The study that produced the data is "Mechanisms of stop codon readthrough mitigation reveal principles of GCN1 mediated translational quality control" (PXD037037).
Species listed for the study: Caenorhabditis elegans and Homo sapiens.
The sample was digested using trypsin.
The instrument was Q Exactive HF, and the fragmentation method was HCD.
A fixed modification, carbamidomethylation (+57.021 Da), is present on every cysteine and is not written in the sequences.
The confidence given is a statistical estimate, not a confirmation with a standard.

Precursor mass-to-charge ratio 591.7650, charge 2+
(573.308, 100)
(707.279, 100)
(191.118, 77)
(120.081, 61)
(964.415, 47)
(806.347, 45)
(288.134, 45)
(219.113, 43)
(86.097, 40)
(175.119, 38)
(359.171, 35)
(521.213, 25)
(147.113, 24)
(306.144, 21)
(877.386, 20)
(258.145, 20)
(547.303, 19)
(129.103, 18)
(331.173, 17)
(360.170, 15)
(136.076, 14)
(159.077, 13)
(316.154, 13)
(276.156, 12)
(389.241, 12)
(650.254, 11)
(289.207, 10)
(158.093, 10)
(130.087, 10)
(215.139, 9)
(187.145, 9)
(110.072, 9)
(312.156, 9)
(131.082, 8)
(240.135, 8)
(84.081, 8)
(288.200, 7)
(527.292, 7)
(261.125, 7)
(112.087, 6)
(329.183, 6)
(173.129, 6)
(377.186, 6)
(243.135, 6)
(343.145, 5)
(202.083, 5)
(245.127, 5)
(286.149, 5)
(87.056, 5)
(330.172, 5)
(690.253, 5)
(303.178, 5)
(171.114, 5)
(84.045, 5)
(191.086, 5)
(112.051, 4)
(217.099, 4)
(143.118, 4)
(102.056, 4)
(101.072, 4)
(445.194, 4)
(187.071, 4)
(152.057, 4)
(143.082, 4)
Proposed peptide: AFSAVGEGCQ(deam)R, 75%; else another sequence or form, 25%
Peak assignments: 707.279 (y(6)); 191.118 (a(2)); 120.081 (imm F); 964.415 (y(9)); 806.347 (y(7)); 288.134 (b(3)-18); 219.113 (b(2)); 175.119 (y(1)); 359.171 (b(4)-18); 521.213 (y(4)); 306.144 (b(3)); 877.386 (y(8)); 258.145 (int(SAV)); 159.077 (int(SA)); 650.254 (y(5)); 158.093 (y(1)-17); 131.082 (int(SA-28)); 240.135 (int(SAV-18)); 112.087 (imm R-17); 377.186 (b(4)); 286.149 (y(2)-18); 690.253 (y(6)-17); 171.114 (int(AV)); 84.045 (imm E-18); 143.118 (int(AV-28)); 102.056 (imm E); 187.071 (int(GE))